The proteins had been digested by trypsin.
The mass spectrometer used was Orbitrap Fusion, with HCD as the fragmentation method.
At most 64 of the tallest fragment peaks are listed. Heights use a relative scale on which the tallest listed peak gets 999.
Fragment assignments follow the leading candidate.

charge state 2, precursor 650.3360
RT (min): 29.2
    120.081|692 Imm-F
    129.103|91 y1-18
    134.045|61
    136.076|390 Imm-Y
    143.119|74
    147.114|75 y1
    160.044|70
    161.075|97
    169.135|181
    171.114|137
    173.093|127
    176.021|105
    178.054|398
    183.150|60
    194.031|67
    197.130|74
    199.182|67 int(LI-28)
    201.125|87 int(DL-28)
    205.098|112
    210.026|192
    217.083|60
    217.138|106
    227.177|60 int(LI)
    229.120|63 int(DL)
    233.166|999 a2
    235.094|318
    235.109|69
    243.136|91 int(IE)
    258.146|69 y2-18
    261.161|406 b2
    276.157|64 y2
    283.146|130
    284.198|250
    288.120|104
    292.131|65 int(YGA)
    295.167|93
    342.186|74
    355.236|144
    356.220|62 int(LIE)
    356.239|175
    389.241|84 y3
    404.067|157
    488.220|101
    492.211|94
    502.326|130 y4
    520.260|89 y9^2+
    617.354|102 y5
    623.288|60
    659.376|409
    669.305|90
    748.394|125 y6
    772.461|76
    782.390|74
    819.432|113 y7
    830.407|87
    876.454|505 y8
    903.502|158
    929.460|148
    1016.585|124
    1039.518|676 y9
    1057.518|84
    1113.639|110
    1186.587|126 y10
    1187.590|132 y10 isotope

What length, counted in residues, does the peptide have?
Peptide length = 11 residues.

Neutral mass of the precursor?
Using (m/z − 1.00728) × 2, the mass is 1298.657 Da.

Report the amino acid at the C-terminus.
Lysine, written K.

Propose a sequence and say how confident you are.
- IFYGAMDLIEK, near certain